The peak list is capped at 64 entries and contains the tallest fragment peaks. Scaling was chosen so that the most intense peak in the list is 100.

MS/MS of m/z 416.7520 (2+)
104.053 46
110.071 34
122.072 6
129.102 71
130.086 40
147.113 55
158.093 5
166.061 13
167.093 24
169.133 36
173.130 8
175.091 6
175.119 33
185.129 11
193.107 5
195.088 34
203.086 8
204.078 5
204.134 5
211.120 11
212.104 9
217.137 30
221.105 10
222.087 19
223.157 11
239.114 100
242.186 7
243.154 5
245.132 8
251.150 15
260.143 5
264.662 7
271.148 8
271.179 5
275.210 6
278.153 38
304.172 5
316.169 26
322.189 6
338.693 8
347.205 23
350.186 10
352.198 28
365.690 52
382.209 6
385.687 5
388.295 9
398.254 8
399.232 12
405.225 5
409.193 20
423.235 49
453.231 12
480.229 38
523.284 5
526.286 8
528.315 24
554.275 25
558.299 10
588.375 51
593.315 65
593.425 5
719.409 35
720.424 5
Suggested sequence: LMAELKK
Probability correct: 99%
Modifications: none
Chemical formula: C37H69N9O10S
Monoisotopic mass: 831.4888 Da
Mass error: +0.8 ppm
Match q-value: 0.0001
Source protein: Glycoside hydrolase family 2 sugar binding (Amuc_0290, B2UMS6)
Protein positions: 740-746
Species: Akkermansia muciniphila
Measured neutral mass: 831.489 Da
Residues the ladder does not order: none
Annotated peaks: 104.053 immonium M | 129.102 y1-18 | 130.086 y1-17 | 147.113 y1 | 217.137 a2 | 245.132 b2 | 275.210 y2 | 316.169 b3 | 388.295 y3 | 558.299 b5 | 588.375 y5 | 719.409 y6
Probably co-isolated: THIAMMK (2+), giving 239.114 b2 | 278.153 y2 | 352.198 b3 | 409.193 y3 | 423.235 b4 | 480.229 y4 | 554.275 b5 | 593.315 y5

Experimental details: Organism: Akkermansia muciniphila ATCC BAA-835. Recorded for this sample: strain: MucT (ATCC BAA-835); material: cells; medium: basal medium; treatment: vehicle control; time: 21 h. Digested with trypsin. Peptides were fragmented with HCD and the spectra were recorded on Orbitrap Exploris 480.